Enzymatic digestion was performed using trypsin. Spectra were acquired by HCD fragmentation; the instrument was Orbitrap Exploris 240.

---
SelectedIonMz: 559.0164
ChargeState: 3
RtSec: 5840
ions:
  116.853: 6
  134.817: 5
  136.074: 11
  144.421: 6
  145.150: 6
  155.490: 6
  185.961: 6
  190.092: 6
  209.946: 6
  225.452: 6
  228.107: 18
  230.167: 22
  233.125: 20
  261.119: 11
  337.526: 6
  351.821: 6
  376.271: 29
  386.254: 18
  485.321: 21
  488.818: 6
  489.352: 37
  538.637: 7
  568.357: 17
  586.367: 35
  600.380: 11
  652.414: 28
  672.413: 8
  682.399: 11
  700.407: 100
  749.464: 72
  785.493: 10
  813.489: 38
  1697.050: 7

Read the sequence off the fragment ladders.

The uncharged mass of the precursor at m/z 559.0164 (3+) is 1674.027 Da.

y series, C-terminal residue first, counted from water plus a proton (19.018):
y1 376.271: +357.253 = K(+229.16)
y2 489.352: +113.081 = L/I
y3 652.414: +163.062 = Y
y4 749.464: +97.050 = P
MH+ minus the last y ion: 925.57 = a gap, not read here

Beginning at a proton (1.007), read the b ions from the N-terminus:
b 386.254: +385.247 = a gap, perhaps R, or G + V, after taking off the terminal +229.16
b 485.321: +99.067 = V
b 586.367: +101.046 = T
b 700.407: +114.040 = N
b 813.489: +113.082 = L/I

Across the two ladders, b 813.489 to the complement of y 749.464: 113.09 = L/I

Result: [385.247]VTNLLPYLK[TMT6plex], incomplete where a mass is shown. Leu and Ile weigh the same, so both are written L.

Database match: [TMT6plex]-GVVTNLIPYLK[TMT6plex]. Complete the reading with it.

[TMT6plex]-GV accounts for the 385.247 gap (calc. 385.253).
Calculated mass 1674.049 Da; observed 1674.027 Da.

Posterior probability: 99%
Fragment assignments: 136.074 [immonium Y] | 230.167 [whole tag] | 233.125 [internal PY-CO] | 261.119 [internal PY] | 376.271 [y_1] | 386.254 [b_2] | 485.321 [b_3] | 489.352 [y_2] | 568.357 [b_4-H2O] | 586.367 [b_4] | 652.414 [y_3] | 672.413 [a_5] | 682.399 [b_5-H2O] | 700.407 [b_5] | 749.464 [y_4] | 785.493 [a_6] | 813.489 [b_6]